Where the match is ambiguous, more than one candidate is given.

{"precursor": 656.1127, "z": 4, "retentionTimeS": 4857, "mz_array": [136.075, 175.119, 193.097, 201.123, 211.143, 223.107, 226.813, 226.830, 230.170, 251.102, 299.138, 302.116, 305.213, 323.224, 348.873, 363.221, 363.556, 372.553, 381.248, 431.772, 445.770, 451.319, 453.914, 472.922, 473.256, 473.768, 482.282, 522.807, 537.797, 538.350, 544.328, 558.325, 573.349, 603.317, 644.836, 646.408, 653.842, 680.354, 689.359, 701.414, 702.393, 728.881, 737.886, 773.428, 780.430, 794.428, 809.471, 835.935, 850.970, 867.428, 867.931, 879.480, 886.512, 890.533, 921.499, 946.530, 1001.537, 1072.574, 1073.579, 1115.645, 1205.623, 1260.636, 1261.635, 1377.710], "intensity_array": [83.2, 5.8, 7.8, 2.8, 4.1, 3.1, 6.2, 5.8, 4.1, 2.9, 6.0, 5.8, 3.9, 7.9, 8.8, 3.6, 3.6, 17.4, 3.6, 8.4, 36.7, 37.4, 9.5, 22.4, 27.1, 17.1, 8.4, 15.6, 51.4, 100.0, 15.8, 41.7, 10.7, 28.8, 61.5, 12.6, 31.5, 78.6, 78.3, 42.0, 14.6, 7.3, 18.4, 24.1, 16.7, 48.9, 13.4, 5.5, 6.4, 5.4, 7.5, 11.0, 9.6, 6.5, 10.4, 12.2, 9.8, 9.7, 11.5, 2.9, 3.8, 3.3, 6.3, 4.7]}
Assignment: [TMTpro]-LVEYHQMTAPLIGYYSK[TMTpro] [99%]
PTMs: a TMTpro tag on the N-terminus and a TMTpro tag on K17 | Theoretical neutral mass: 2620.4220 Da | Matched intensity: 65% | Bonds covered: 14 of 16 | Measured neutral mass: 2620.422 Da | Stretches of unproven order: L1-E3
Ions assigned: 136.075 Imm-Y; 211.143 internal PL; 223.107 internal YS-28; 251.102 internal YS; 305.213 tag ion; 381.248 internal PLIG; 451.319 y1; 473.768 b5^2; 537.797 b6^2; 538.350 y2; 603.317 b7^2; 644.836 b8-18^2; 646.408 b3; 653.842 b8^2; 680.354 b9-18^2; 689.359 b9^2; 701.414 y3; 728.881 b10-18^2; 737.886 b10^2; 794.428 b11^2; 809.471 b4; 850.970 b12^2; 879.480 b13^2; 921.499 y5; 946.530 b5; 1205.623 b7; 1377.710 b9

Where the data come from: Cleavage enzyme: trypsin. Tandem mass spectra were obtained on Orbitrap Fusion Lumos.